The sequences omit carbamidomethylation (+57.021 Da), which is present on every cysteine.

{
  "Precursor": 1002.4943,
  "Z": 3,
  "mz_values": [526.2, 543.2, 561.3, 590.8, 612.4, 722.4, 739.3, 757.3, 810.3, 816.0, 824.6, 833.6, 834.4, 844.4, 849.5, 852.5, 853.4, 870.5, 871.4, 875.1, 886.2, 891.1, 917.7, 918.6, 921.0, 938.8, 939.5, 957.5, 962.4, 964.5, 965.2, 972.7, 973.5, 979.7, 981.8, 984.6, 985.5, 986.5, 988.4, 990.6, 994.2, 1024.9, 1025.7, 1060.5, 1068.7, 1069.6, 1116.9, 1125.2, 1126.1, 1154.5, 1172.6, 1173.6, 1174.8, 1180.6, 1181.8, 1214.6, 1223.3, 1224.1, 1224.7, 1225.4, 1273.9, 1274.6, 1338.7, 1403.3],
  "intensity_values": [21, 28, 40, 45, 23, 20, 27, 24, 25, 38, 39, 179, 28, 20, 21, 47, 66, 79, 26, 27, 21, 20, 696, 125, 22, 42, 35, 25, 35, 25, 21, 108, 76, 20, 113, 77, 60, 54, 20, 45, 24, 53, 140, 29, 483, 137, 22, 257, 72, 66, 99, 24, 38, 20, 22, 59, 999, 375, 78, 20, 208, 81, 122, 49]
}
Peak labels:
984.6 → y(8)
1180.6 → y(10) +PV
833.6 → y(15)++
917.7 → y(17)++ +PA
981.8 → y(18)++ +Q
1068.7 → y(20)++ +SS
1125.2 → y(21)++ +I
1174.8 → y(22)++ +V
1223.3 → y(23)++ +P
1273.9 → y(24)++ +T
1338.7 → y(25)++ +E
561.3 → b(5)
757.3 → b(7) +PV
870.5 → b(8) +I
957.5 → b(9) +S
1172.6 → b(11) +SQ
972.7 → y(18)-H2O++
543.2 → b(5)-H2O
739.3 → b(7)-H2O
852.5 → b(8)-H2O
853.4 → b(8)-NH3
939.5 → b(9)-H2O
1154.5 → b(11)-H2O
871.4 → b(8) isotope
985.5 → y(8) isotope
1173.6 → b(11) isotope
Candidate sequences: {"NSEETPVISSQPAPSTAEPVTQTLHEQK": 0.90}
Calculated mass: 3004.4625 Da
Error: -0.5 ppm
Residues the ladder does not order: N1-E3, P12-A13, P14-E18, P19-V20, T21-K28

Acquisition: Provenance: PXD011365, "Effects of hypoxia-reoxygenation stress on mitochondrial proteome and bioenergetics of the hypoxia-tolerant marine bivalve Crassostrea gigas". The sample comes from Magallana gigas. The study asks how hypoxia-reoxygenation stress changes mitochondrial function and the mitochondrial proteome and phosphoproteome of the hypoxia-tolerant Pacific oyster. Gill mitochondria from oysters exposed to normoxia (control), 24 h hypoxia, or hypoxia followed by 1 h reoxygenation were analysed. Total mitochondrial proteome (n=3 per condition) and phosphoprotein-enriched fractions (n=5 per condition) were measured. Proteolysis was carried out with trypsin. MS2 resolution: low (0.5 m/z tolerance).